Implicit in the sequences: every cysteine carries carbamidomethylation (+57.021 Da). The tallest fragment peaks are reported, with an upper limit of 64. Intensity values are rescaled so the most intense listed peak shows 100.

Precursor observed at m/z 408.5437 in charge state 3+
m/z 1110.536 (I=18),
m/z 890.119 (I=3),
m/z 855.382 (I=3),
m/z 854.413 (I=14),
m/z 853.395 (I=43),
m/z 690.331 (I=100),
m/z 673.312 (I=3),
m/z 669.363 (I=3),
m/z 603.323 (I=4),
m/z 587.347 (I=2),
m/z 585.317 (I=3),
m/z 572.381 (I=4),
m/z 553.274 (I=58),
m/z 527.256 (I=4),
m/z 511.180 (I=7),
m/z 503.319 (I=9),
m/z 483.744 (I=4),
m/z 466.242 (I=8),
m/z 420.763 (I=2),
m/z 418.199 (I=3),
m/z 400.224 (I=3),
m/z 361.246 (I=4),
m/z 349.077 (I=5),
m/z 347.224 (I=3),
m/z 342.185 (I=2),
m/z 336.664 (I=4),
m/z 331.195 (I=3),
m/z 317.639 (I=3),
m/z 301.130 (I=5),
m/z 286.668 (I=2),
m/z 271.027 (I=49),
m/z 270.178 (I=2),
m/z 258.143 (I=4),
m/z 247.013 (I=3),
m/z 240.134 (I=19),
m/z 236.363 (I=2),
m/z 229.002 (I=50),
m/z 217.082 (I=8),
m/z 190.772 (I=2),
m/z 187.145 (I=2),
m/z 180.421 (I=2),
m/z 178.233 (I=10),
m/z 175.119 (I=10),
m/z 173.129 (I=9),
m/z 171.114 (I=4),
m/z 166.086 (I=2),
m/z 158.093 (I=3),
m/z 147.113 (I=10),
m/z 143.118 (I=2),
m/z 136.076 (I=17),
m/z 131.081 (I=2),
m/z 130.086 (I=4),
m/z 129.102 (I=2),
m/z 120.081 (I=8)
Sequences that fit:
* LGSLYHSQYR: firm
Error: -0.2 ppm
Matched intensity: 55%
Backbone bonds with an ion: 8 of 9
Observed mass: 1222.609 Da
Order taken from the database: Q8-Y9
Identified fragments: 136.076 is immonium Y, 143.118 is a2, 158.093 is y1-NH3, 171.114 is b2, 175.119 is y1, 240.134 is b3-H2O, 258.143 is b3, 301.130 is internal YH, 336.664 is y5-H2O++, 418.199 is y6-H2O++, 466.242 is y3, 483.744 is y7++, 527.256 is y8++, 553.274 is y4, 673.312 is y5-NH3, 690.331 is y5, 853.395 is y6, 1110.536 is y9

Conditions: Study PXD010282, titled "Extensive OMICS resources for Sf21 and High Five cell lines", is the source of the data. Species listed for the study: Spodoptera frugiperda and Trichoplusia ni. enzyme=trypsin. Processing: isotope clusters collapsed and converted to charge 1; other peaks left as measured.